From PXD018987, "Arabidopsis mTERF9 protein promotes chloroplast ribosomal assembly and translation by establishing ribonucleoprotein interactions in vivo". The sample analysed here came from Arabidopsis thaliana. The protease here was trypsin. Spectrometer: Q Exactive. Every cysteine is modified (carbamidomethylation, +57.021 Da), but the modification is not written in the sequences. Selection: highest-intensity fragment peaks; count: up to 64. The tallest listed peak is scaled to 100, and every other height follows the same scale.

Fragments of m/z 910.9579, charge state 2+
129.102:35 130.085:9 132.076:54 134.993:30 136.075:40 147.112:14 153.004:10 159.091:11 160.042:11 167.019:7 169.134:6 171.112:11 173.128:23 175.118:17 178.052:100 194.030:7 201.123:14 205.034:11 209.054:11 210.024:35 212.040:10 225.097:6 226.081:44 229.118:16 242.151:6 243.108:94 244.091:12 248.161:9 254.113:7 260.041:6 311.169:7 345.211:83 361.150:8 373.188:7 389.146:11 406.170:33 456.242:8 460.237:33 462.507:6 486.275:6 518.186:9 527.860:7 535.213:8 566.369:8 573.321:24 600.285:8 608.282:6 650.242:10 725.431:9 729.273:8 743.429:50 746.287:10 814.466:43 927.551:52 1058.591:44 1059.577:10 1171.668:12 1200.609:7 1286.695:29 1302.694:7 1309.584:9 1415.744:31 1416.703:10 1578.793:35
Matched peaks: {"147.112": "y1 +K", "248.161": "y2 +T", "345.211": "y3 +P", "460.237": "y4 +D", "573.321": "y5 +I", "743.429": "y7 +GI", "814.466": "y8 +A", "927.551": "y9 +L", "1058.591": "y10 +M", "1171.668": "y11 +L", "1286.695": "y12 +D", "1415.744": "y13 +E", "1578.793": "y14 +Y", "243.108": "b2 +NQ", "406.170": "b3 +Y", "535.213": "b4 +E", "650.242": "b5 +D", "129.102": "y1-H2O", "130.085": "y1-NH3", "225.097": "b2-H2O", "226.081": "b2-NH3", "389.146": "b3-NH3", "518.186": "b4-NH3", "746.287": "b6-NH3", "171.112": "internal-GI", "201.123": "internal-DL-CO", "229.118": "internal-DL", "242.151": "internal-LAG", "373.188": "internal-MLAG", "136.075": "Y immonium"}
Matches:
1. NQYEDLMLAGIIDPTK (confident)
Calculated mass: 1819.9026 Da
Error: -0.7 ppm
Matched intensity: 63%
Backbone bonds with an ion: 13 of 15
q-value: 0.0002
Neutral mass: 1819.901 Da